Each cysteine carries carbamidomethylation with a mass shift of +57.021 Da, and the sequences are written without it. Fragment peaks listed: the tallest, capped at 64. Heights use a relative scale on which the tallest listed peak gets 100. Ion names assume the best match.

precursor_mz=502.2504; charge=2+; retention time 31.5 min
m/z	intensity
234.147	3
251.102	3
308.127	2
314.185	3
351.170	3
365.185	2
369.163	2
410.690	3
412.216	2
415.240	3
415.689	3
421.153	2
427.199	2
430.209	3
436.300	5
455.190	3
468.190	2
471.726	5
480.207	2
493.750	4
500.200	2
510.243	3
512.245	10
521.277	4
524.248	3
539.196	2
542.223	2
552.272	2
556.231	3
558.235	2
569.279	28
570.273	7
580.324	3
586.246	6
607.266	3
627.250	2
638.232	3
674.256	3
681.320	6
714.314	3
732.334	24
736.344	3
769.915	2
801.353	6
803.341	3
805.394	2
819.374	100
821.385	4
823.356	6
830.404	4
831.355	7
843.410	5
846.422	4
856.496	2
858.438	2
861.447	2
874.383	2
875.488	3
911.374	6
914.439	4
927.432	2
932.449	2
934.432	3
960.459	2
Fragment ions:
m/z 234.147: y2
m/z 365.185: y3
m/z 512.245: y4
m/z 569.279: y5
m/z 732.334: y6
m/z 819.374: y7
m/z 932.449: y8
m/z 714.314: y6-H2O
m/z 801.353: y7-H2O
m/z 914.439: y8-H2O
m/z 251.102: int SY
m/z 455.190: int SYGF
Best candidate: ALSYGFMSK 0.99
Elemental formula: C46H70N10O13S
Calculated mass: 1002.4845 Da
Error: +1.8 ppm
Explained intensity: 53%
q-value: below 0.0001
Measured neutral mass: 1002.486 Da
Order not shown by the fragments: S8-K9

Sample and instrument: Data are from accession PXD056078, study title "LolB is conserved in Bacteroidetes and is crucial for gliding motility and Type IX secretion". The biological material was derived from Flavobacterium johnsoniae. Digestion enzyme: trypsin. For these measurements the instrument was timsTOF Pro.